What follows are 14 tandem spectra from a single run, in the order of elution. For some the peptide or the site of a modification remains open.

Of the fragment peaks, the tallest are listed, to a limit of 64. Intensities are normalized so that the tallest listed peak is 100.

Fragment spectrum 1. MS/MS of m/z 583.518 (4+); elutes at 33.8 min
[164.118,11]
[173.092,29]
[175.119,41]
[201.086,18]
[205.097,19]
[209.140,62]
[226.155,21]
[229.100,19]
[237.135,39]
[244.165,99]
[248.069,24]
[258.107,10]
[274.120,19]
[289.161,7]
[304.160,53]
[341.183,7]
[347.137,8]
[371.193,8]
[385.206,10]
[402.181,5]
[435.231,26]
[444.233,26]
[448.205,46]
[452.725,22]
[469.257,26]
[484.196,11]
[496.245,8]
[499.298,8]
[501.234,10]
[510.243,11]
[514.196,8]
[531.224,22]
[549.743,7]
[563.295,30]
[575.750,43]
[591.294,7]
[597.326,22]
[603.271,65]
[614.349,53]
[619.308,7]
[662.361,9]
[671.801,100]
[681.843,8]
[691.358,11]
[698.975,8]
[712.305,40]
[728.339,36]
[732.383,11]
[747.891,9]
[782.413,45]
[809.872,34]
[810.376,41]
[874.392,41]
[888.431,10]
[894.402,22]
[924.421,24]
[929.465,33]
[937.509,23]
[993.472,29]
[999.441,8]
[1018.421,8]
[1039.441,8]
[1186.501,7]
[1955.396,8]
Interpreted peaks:
y1 +R: 175.119
y2 +E: 304.160
y5 +VSE: 619.308
y7 2+ +RE: 452.725
y8 2+ +D: 510.243
y10 2+ +GE: 603.271
y11 2+ +H: 671.801
y11 3+: 448.205
y12 2+ +I: 728.339
y13 2+ +Y: 809.872
y14 2+ +E: 874.392
b2 +HV: 237.135
b4 +SC[+57.0215]: 484.196
b6 +VE: 712.305
y8-H2O 2+: 501.234
a2: 209.140
SC[+57.0215] internal: 248.069
VSC[+57.0215] internal: 347.137
y13 2+ 13C: 810.376
Possible identities:
* HVSC[+57.0215]VEYIHGEDREVSEER at M+1, almost certain
PTMs: carbamidomethylation on C4

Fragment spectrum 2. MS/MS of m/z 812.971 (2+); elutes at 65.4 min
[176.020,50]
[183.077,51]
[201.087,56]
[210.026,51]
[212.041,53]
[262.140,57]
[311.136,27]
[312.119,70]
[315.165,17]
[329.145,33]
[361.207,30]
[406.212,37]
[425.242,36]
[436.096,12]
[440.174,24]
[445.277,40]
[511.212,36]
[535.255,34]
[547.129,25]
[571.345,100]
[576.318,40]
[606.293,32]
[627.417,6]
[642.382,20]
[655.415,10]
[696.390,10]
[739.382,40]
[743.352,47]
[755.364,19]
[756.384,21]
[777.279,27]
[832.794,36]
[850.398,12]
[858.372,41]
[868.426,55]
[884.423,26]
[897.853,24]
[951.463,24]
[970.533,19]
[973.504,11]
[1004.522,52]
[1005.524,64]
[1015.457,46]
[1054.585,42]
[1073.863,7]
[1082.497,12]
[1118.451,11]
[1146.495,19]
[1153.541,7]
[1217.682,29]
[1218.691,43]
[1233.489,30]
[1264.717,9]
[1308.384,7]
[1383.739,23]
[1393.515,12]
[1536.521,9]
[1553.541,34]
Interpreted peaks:
y2 +DK: 262.140
y3 +V: 361.207
y5 +PL: 571.345
y6 +A: 642.382
y9 +QEA: 970.533
y14: 1383.739
b7: 655.415
b11: 1054.585
b12 2+ +P: 576.318
b13 +L: 1264.717
y7-NH3: 696.390
b5-H2O: 425.242
a7: 627.417
QEA-H2O internal: 311.136
IGSG internal: 315.165
QEA internal: 329.145
Possible identities:
* KIGSGLVQEAAPLVDK, more likely than not

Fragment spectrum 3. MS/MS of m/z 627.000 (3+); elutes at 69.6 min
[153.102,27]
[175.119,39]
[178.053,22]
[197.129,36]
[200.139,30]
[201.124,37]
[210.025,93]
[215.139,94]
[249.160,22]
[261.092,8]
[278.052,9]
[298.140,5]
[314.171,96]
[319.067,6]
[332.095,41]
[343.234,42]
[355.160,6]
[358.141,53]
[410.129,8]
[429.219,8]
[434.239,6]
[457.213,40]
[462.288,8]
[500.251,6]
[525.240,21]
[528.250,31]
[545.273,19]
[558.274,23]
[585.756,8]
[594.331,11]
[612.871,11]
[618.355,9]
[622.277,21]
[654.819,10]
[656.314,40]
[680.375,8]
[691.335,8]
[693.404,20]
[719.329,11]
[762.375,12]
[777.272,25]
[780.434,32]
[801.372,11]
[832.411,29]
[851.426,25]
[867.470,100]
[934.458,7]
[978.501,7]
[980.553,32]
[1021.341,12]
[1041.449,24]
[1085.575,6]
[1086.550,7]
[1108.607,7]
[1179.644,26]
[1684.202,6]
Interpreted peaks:
y3 +PVK: 343.234
y5 +NH: 594.331
y6 +V: 693.404
y7 +S: 780.434
y8 +S: 867.470
y8 2+: 434.239
y9 +I: 980.553
y10 +Q: 1108.607
y11 +A: 1179.644
a2: 215.139
PME internal: 358.141
PMEV internal: 457.213
PMEVA internal: 528.250
Possible identities:
* EIPMEVAQISSVNHPVK at M+1, almost certain
PTMs: none

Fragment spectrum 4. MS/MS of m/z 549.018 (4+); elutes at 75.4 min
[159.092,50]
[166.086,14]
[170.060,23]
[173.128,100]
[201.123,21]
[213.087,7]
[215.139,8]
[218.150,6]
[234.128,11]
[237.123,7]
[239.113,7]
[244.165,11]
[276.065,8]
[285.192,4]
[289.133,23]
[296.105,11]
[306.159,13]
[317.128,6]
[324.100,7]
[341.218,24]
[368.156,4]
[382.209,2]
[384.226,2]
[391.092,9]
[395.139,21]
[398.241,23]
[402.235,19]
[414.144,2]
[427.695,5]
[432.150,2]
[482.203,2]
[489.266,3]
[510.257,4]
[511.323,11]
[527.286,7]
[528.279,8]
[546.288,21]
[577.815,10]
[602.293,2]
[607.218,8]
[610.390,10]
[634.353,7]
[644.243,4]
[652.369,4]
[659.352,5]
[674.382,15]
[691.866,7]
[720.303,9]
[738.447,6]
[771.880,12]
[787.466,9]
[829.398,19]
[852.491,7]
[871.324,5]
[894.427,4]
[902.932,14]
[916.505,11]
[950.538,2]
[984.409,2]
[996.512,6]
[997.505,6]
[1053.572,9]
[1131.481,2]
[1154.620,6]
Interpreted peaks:
y2 +AK: 218.150
y4 +PS: 402.235
y5 +S: 489.266
y6 +G: 546.288
y7 +K: 674.382
y8 +I: 787.466
y9 +E: 916.505
y10 +H: 1053.572
y10 2+: 527.286
y11 +T: 1154.620
y11 2+: 577.815
y12 2+ +L: 634.353
y13 2+ +D: 691.866
y14 2+ +C[+57.0215]: 771.880
y15 2+ +D: 829.398
y16 2+ +F: 902.932
y16 3+: 602.293
b2 +TV: 201.123
y4-H2O: 384.226
y6-H2O: 528.279
y16-NH3 2+: 894.427
a2: 173.128
LT internal: 215.139
TH internal: 239.113
DC[+57.0215] internal: 276.065
THE internal: 368.156
DC[+57.0215]D internal: 391.092
W immonium: 159.092
Possible identities:
* TVWFDC[+57.0215]DLTHEIKGSPSAK at M+2, almost certain
PTMs: carbamidomethylation on C6

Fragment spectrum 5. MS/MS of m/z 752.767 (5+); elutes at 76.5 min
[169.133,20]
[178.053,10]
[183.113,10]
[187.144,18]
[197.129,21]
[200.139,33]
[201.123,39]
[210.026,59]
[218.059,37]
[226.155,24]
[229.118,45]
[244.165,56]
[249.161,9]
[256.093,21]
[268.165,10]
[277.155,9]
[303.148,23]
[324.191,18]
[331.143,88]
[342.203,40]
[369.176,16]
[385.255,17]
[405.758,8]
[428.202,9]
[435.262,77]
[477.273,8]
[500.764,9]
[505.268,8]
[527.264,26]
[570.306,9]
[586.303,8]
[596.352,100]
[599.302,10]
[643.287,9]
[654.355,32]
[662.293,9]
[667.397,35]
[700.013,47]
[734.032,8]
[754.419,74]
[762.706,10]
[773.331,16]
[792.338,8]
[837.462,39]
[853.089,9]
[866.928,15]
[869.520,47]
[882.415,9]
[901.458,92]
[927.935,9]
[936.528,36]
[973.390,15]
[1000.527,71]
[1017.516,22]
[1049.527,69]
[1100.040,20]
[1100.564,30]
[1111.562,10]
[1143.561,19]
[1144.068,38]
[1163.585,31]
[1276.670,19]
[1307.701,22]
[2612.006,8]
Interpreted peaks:
y2 +PK: 244.165
y11: 1307.701
y11 2+: 654.355
y17 2+: 1049.527
y17 3+: 700.013
y18 2+ +T: 1100.040
y19 2+ +S: 1143.561
y19 3+: 762.706
y22 3+ +GTL: 853.089
b2 +C[+57.0215]G: 218.059
b3 +I: 331.143
b5 +PV: 527.264
y2-H2O: 226.155
y17-CH4SO 2+: 1017.516
y19-CH4SO 2+: 1111.562
a3: 303.148
GIP internal: 268.165
PVASQC[+57.0215] internal: 643.287
PEC[+57.0215]FK internal: 662.293
y19 2+ 13C: 1144.068
Possible identities:
* C[+57.0215]GIPVASQC[+57.0215]IDGTLSTPEC[+57.0215]FKEPGKM[+15.9949]EYTLKPK at M+2, about even
* C[+57.0215]GIPVASQC[+57.0215]IDGTLSTPEC[+57.0215]FKEP[+15.9949]GKMEYTLKPK at M+2, less likely
Same sequence; the site is what is uncertain.

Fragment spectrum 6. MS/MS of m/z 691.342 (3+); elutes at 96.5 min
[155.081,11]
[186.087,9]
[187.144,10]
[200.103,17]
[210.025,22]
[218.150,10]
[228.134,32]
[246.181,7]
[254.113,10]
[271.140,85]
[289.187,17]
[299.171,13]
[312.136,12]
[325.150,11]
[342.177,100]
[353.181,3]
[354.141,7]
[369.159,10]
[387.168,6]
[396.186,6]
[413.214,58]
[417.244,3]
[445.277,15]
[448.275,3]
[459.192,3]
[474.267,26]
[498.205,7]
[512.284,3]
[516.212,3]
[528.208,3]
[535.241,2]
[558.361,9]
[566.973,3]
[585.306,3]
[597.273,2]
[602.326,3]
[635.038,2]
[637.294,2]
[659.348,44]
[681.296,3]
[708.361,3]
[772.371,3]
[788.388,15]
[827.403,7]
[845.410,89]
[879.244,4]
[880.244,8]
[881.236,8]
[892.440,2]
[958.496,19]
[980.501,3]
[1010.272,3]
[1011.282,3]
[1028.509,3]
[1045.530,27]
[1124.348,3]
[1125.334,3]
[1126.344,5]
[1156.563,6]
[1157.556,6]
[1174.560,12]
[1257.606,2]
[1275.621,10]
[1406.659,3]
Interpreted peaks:
y2 +AK: 218.150
y3 +A: 289.187
y4 +Q: 417.244
y5 +G: 474.267
y6 +Q: 602.326
y7 +G: 659.348
y8 +E: 788.388
y9 +G: 845.410
y10 +L: 958.496
y11 +S: 1045.530
y12 +E: 1174.560
y13 +T: 1275.621
y14 +M: 1406.659
b2 +[+43.0058]-VQ: 271.140
b3 +A: 342.177
b4 +A: 413.214
b5 +V: 512.284
y9-H2O: 827.403
y11-NH3: 1028.509
y12-H2O: 1156.563
y13-H2O: 1257.606
y19-H2O 2+: 892.440
b2-NH3: 254.113
b3-NH3: 325.150
b4-NH3: 396.186
GP internal: 155.081
GQ internal: 186.087
QA internal: 200.103
AVG internal: 228.134
AAVG internal: 299.171
GPMT internal: 387.168
PMTE internal: 459.192
y12-H2O 13C: 1157.556
Possible identities:
* [+43.0058]-VQAAVGPMTESLGEGQGQAAK, highly likely
PTMs: carbamylation on the N-terminus

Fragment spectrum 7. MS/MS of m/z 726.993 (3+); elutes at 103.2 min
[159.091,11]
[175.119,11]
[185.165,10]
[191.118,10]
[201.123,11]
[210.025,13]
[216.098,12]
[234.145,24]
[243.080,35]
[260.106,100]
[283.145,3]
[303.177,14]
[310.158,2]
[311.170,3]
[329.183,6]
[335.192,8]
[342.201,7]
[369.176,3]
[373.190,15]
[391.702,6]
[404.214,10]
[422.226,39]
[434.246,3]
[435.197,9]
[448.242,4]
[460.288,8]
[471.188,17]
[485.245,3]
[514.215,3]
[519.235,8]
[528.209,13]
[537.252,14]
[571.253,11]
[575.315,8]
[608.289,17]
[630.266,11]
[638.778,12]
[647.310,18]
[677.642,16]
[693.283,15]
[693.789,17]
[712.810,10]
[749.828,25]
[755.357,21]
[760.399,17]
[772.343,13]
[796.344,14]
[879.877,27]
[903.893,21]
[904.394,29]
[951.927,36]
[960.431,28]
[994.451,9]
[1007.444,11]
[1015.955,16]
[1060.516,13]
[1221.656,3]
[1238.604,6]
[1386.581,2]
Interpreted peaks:
y2 +SK: 234.145
y3 +T: 335.192
y4 +S: 422.226
y5 +D: 537.252
y6 +A: 608.289
y7 +F: 755.357
y11: 1238.604
y14 2+ +SLD[+37.9469]: 796.344
y16 2+ +SQ: 903.893
y17 2+ +L: 960.431
b2 +MQ: 260.106
b3 +L: 373.190
y4-H2O: 404.214
y7-H2O 2+: 369.176
y9-NH3: 994.451
y17-NH3 2+: 951.927
y18-NH3 2+: 1015.955
b2-NH3: 243.080
b5-NH3: 571.253
LS internal: 201.123
SQ internal: 216.098
QLS-H2O internal: 311.170
QLS internal: 329.183
y16 2+ 13C: 904.394
Possible identities:
* MQLSQSLDNLQQFADSTSK plus a calcium ion in place of two protons (+37.947 Da), site not determined, highly likely

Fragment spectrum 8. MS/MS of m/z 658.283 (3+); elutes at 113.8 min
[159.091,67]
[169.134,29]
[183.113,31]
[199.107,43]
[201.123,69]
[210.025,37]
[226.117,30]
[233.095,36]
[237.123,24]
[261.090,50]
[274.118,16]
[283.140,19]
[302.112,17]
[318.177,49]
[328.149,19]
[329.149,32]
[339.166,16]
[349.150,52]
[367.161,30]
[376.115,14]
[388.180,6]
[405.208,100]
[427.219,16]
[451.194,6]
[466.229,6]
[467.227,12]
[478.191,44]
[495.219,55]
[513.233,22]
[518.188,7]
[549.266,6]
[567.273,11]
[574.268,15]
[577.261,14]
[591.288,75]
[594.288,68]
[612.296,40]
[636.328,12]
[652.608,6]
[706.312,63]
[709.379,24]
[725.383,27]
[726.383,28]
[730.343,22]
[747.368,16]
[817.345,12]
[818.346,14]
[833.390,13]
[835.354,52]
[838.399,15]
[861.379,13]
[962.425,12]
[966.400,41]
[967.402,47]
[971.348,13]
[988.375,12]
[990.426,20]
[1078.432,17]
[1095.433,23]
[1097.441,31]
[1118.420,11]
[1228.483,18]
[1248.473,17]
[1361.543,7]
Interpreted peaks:
y3 +GNK: 318.177
y4 +S: 405.208
y5 +W: 591.288
y6 +D: 706.312
y7 +E: 835.354
y8 +M: 966.400
y10 +ME[+21.9819]: 1248.473
y11 +L: 1361.543
b3 +QGP: 283.140
b5 +TE: 513.233
b6 +V: 612.296
b7 +L: 725.383
y4-NH3: 388.180
y5-NH3: 574.268
y7-H2O: 817.345
b4-NH3: 367.161
b5-H2O: 495.219
b6-H2O: 594.288
b8-H2O: 838.399
b9-NH3: 990.426
prec-NH3 3+: 652.608
PT internal: 199.107
ME-CO internal: 233.095
ME internal: 261.090
WS internal: 274.118
DW internal: 302.112
PTE internal: 328.149
MED internal: 376.115
PTEV internal: 427.219
EDWS internal: 518.188
W immonium: 159.091
y8 13C: 967.402
Possible identities:
* QGPTEVLMEMEDWSGNK, carrying a sodium ion in place of a proton (+21.982 Da) at an undetermined site, highly likely

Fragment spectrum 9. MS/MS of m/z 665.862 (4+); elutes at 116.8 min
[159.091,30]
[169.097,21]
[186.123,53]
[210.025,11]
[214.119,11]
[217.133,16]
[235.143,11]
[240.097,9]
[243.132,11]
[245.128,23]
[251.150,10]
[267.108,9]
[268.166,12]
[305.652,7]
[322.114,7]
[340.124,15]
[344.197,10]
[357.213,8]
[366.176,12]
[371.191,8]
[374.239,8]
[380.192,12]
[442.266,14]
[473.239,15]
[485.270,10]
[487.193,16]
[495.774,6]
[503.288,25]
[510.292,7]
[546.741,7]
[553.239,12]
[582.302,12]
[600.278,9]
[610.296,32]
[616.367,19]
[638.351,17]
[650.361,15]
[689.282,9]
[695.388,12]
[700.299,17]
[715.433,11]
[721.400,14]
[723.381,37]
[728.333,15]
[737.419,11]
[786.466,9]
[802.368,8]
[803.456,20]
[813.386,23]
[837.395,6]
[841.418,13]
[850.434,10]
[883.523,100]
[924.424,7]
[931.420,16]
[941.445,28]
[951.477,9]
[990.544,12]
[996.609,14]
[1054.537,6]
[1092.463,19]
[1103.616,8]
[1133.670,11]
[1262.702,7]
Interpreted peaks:
y3 +QVK: 374.239
y4 +E: 503.288
y5 +I: 616.367
y6 +V: 715.433
y7 +A: 786.466
y8 +P: 883.523
y8 2+: 442.266
y9 +L: 996.609
y10 +H: 1133.670
y11 +E: 1262.702
y14 2+ +PFV: 803.456
b2 +NV: 214.119
b5 +DSH: 553.239
b6 +F: 700.299
b7 +I: 813.386
b8 +Q: 941.445
b9 +L: 1054.537
y3-NH3: 357.213
y4-H2O: 485.270
b8-NH3: 924.424
a2: 186.123
PA internal: 169.097
PF-CO internal: 217.133
IE internal: 243.132
PF internal: 245.128
HL internal: 251.150
EH internal: 267.108
PAV internal: 268.166
DSH-H2O internal: 322.114
DSH internal: 340.124
PFV internal: 344.197
VEH internal: 366.176
IEQ internal: 371.191
EHL internal: 380.192
PFVE internal: 473.239
DSHF internal: 487.193
PAVIE internal: 510.292
PFVEH internal: 610.296
PAVIEQ internal: 638.351
PFVEHL internal: 723.381
Possible identities:
* NVDSHFIQLPFVEHLPAVIEQVK at M+1, almost certain
PTMs: none

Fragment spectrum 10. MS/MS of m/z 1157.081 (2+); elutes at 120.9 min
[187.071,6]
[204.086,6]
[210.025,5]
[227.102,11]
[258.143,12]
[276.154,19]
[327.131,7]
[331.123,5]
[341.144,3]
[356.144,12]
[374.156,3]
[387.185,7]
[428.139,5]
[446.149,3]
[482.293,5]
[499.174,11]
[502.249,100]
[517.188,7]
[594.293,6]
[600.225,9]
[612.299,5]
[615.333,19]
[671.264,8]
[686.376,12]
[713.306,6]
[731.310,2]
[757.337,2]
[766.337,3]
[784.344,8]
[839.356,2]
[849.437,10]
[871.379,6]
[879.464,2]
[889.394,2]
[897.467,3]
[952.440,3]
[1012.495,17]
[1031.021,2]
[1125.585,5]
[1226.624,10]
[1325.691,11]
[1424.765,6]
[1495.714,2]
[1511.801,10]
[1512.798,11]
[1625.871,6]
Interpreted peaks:
y2 +EK: 276.154
y4 +PE: 502.249
y5 +L: 615.333
y6 +A: 686.376
y7 +Y: 849.437
y8 +Y: 1012.495
y9 +L: 1125.585
y10 +T: 1226.624
y11 +V: 1325.691
y12 +V: 1424.765
y13 +S: 1511.801
b4: 331.123
b6 +GE: 517.188
b10: 889.394
y2-H2O: 258.143
y3-H2O: 387.185
b6-H2O: 499.174
b8-H2O: 671.264
b9-H2O: 784.344
b10-H2O: 871.379
GE internal: 187.071
PE internal: 227.102
YY internal: 327.131
PEE internal: 356.144
y13 13C: 1512.798
Possible identities:
* ASGN[+0.9840]GEATLSVVTLYYALPEEK, highly likely
PTMs: deamidation on N4

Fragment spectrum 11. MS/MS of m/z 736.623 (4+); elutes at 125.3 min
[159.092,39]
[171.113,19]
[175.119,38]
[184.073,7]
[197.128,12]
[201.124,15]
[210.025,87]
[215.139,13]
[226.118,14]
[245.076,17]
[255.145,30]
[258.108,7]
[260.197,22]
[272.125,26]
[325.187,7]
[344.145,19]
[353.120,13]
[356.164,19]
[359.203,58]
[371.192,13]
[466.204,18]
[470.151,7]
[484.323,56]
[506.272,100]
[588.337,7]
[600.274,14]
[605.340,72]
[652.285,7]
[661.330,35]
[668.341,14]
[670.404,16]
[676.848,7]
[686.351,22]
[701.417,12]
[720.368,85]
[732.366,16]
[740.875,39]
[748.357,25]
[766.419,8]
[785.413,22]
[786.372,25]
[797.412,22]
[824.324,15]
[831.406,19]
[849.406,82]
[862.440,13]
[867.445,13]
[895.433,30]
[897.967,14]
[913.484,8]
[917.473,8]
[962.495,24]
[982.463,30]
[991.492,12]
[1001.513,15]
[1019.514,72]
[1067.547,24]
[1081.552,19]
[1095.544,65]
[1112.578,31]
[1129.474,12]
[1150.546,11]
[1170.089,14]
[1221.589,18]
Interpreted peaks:
y1 +R: 175.119
y3 +SP: 359.203
y4 +F: 506.272
y5 +V: 605.340
y6 +D: 720.368
y7 +E: 849.406
y8 +L: 962.495
y9 +G: 1019.514
y10 +M: 1150.546
y11 +A: 1221.589
b5: 661.330
b6 +S: 748.357
b7 +F: 895.433
b8 +S: 982.463
b9 +L: 1095.544
b11 2+ +KE: 676.848
b12 2+ +Q: 740.875
b13 2+ +L: 797.412
y2-NH3: 255.145
y7-H2O: 831.406
y9-H2O: 1001.513
a9: 1067.547
GL internal: 171.113
SL internal: 201.124
ED internal: 245.076
EQ internal: 258.108
EDV internal: 344.145
EQL internal: 371.192
Possible identities:
* FRIEDSFSLKEQLQAMGLEDVFSPR at M+1, highly likely
* FRIEDSFSLKEQLQ[+0.9840]AMGLEDVFSPR, less likely
The 1 Da shift has two readings: isotope or deamidation.
PTMs: none

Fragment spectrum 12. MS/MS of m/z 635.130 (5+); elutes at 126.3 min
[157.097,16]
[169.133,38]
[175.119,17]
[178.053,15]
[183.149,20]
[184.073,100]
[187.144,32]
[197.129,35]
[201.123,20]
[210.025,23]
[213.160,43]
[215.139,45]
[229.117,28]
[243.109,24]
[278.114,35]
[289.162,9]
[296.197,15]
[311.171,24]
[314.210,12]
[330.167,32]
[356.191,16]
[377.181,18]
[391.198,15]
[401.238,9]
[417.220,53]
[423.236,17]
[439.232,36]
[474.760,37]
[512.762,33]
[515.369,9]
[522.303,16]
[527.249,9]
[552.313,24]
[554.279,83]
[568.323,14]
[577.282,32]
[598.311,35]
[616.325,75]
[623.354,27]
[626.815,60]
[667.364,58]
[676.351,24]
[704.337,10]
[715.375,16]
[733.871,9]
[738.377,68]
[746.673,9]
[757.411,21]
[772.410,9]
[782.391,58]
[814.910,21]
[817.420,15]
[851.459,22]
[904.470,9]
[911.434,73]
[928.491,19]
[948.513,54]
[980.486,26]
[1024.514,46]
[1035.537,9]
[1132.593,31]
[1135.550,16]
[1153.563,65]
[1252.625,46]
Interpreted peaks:
y1 +R: 175.119
y2 +N: 289.162
y3 +Q: 417.220
y4 +H: 554.279
y5 +I: 667.364
y6 +D: 782.391
y7 +E: 911.434
y8 +L: 1024.514
y8 2+: 512.762
y9 +E: 1153.563
y9 2+: 577.282
y10 +V: 1252.625
y10 2+: 626.815
y11 2+ +V: 676.351
y13 2+ +YN: 814.910
b2 +VI: 213.160
b3 +T: 314.210
b7: 757.411
b8 +F: 904.470
y9-H2O: 1135.550
b3-H2O: 296.197
PV-CO internal: 169.133
IT-CO internal: 187.144
PV internal: 197.129
LD-CO internal: 201.123
IT internal: 215.139
LD internal: 229.117
NQ internal: 243.109
YN internal: 278.114
PVN internal: 311.171
TLD internal: 330.167
NQL internal: 356.191
YNV internal: 377.181
LYN internal: 391.198
PVNQ internal: 439.232
PVNQL internal: 552.313
PVNQLY internal: 715.375
Possible identities:
* VITLDTNFSPVNQLYNVVELEDIHQNR at M+1, highly likely
PTMs: none

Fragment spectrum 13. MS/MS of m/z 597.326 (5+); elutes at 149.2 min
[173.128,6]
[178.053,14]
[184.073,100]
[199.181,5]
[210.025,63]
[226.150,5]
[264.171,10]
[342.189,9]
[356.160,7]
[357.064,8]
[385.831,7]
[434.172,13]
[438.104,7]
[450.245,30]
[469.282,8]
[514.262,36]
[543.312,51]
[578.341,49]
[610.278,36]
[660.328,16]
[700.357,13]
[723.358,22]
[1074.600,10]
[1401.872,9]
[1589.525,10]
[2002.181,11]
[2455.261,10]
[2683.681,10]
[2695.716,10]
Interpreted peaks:
y3 +FQR: 450.245
y4 +C[+57.0215]: 610.278
y5 +L: 723.358
b4: 514.262
b6 +VS: 700.357
Possible identities:
* RLEDVSLEELIQKVHDLLQLC[+57.0215]FQR at M+1, about even

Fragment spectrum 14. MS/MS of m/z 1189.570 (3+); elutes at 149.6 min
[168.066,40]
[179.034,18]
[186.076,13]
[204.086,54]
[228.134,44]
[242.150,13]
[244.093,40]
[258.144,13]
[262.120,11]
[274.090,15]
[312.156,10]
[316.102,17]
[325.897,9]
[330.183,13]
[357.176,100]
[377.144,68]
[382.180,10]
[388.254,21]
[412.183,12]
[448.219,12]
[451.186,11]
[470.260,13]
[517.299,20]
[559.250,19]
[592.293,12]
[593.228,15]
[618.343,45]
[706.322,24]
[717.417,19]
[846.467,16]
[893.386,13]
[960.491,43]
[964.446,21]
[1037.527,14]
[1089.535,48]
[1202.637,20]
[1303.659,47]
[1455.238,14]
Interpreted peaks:
y3 +LQK: 388.254
y4 +E: 517.299
y5 +T: 618.343
y6 +V: 717.417
y7 +E: 846.467
y8 +N: 960.491
y9 +E: 1089.535
y10 +L: 1202.637
y11 +T: 1303.659
b2 +IN: 228.134
b3 +E: 357.176
b4 +L: 470.260
y2-NH3: 258.144
LQ internal: 242.150
NE internal: 244.093
VVM internal: 330.183
Possible identities:
* INELEGN[+0.9840]SEGSDDSKIVVMMITLENEVTELQK at M+1, more likely than not
* INELEGNSEGSDDSKIVVMMITLENEVTELQK at M+2, less likely
The 1 Da shift has two readings: isotope or deamidation.

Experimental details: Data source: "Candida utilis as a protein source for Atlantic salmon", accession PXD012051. The analysed material came from Salmo salar. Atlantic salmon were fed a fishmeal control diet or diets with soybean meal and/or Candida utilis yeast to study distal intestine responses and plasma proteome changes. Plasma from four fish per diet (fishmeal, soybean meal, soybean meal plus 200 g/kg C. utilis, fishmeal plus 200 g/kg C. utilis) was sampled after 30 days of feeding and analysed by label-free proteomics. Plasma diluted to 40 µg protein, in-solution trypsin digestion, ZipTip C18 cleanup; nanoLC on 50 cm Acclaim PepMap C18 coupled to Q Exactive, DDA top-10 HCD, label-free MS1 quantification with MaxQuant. Recorded for this sample: material: blood plasma. The digest was prepared with trypsin. Note that the instrument was Q Exactive.